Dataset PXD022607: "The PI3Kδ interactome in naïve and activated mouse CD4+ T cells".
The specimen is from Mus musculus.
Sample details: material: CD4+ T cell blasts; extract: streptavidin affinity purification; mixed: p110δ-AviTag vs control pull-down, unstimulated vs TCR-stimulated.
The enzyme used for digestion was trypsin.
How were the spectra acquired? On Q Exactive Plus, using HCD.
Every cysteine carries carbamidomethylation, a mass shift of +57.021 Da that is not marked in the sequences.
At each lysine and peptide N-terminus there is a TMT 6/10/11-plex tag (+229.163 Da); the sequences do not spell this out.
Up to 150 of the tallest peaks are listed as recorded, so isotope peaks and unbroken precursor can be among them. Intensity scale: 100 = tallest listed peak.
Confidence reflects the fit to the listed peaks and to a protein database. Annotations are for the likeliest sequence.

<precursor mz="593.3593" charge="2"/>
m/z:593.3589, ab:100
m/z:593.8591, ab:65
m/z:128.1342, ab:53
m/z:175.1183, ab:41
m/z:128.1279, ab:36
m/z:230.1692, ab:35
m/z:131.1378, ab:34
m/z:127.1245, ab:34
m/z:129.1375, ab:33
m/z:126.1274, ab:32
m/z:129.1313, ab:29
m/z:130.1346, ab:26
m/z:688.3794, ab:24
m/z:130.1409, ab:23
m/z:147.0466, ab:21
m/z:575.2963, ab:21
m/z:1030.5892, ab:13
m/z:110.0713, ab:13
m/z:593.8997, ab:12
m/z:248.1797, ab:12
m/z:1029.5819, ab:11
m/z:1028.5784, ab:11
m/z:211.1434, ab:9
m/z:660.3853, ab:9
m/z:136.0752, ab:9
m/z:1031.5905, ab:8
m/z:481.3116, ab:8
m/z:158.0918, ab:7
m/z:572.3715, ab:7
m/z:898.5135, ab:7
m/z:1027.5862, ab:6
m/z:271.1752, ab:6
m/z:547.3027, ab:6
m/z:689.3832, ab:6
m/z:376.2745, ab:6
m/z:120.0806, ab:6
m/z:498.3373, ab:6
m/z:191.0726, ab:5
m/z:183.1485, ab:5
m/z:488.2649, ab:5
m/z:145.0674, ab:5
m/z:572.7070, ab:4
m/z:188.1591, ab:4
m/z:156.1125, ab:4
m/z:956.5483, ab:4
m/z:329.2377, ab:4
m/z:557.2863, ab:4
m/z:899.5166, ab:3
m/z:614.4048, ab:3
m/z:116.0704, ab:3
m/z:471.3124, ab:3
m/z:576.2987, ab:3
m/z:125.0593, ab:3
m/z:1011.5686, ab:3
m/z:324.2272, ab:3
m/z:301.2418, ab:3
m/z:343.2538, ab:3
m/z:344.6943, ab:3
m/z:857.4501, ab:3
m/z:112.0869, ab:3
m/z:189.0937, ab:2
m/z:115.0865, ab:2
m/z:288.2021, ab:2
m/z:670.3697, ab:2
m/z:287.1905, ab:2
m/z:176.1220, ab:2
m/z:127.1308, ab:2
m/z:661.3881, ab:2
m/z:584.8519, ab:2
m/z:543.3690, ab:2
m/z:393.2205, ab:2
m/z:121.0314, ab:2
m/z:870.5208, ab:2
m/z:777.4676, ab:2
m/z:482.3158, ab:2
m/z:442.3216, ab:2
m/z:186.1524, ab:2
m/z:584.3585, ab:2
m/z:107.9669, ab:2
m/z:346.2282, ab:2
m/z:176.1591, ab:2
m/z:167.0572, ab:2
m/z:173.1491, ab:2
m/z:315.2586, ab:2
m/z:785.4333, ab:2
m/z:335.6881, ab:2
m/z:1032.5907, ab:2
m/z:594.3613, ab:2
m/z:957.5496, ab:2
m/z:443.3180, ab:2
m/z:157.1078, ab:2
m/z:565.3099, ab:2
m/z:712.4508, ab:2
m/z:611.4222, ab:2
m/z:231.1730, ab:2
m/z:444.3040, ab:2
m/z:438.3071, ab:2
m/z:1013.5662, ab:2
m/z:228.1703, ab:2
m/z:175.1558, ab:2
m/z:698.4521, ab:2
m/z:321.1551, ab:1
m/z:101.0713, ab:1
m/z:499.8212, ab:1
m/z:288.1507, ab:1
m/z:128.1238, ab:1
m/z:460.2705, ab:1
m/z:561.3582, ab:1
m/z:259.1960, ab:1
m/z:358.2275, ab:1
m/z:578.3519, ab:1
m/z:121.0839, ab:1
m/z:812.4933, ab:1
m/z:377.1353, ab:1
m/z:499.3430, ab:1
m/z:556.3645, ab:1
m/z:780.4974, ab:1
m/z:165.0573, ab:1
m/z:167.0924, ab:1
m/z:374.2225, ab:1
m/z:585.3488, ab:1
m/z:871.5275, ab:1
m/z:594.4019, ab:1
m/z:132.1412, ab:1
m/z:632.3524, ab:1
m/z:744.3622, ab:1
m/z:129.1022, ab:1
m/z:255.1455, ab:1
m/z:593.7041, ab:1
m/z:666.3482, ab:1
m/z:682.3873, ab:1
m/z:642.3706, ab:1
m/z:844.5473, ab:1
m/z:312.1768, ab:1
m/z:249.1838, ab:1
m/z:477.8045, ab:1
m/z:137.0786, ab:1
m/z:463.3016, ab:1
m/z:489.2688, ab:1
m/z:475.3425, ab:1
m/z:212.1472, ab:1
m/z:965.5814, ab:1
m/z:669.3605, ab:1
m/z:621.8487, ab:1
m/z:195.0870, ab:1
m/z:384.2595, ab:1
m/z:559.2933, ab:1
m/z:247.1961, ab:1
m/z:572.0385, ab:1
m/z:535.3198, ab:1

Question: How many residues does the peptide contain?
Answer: It contains 9 residues.

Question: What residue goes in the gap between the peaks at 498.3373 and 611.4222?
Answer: The gap amounts to 113.0849; the matching residue is leucine or isoleucine (L/I) at residue mass 113.0841.

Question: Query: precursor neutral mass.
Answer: A neutral mass of 1184.704 Da follows from (m/z − 1.00728) × 2.

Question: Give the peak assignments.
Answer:
m/z 593.3589: precursor++
m/z 593.8591: precursor++ isotope
m/z 128.1342: tag reporter
m/z 175.1183: y1
m/z 128.1279: tag reporter
m/z 230.1692: intact tag
m/z 131.1378: tag reporter
m/z 127.1245: tag reporter
m/z 129.1375: tag reporter
m/z 126.1274: tag reporter
m/z 129.1313: tag reporter
m/z 130.1346: tag reporter
m/z 688.3794: b5
m/z 130.1409: tag reporter
m/z 575.2963: b4
m/z 660.3853: a5
m/z 481.3116: y4-NH3
m/z 158.0918: y1-NH3
m/z 898.5135: b7
m/z 271.1752: y2-NH3
m/z 547.3027: a4
m/z 689.3832: b5 isotope
m/z 498.3373: y4
m/z 488.2649: b3
m/z 557.2863: b4-H2O
m/z 899.5166: b7 isotope
m/z 576.2987: b4 isotope
m/z 324.2272: int LPL
m/z 112.0869: imm. R-NH3
m/z 288.2021: y2
m/z 670.3697: b5-H2O
m/z 287.1905: b1
m/z 176.1220: y1 isotope
m/z 127.1308: tag reporter
m/z 661.3881: a5 isotope
m/z 870.5208: a7
m/z 482.3158: y4-NH3 isotope
m/z 584.3585: precursor-H2O++
m/z 346.2282: a2
m/z 785.4333: b6
m/z 594.3613: precursor++ 2nd isotope
m/z 157.1078: y1-H2O
m/z 611.4222: y5
m/z 231.1730: intact tag isotope
m/z 698.4521: y6
m/z 128.1238: tag reporter
m/z 460.2705: a3
m/z 259.1960: a1
m/z 812.4933: y7
m/z 499.3430: y4 isotope
m/z 374.2225: b2
m/z 871.5275: a7 isotope
m/z 132.1412: tag reporter isotope
m/z 489.2688: b3 isotope
m/z 384.2595: y3-NH3

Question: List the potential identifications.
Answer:
  GSNSLPLLR [very high]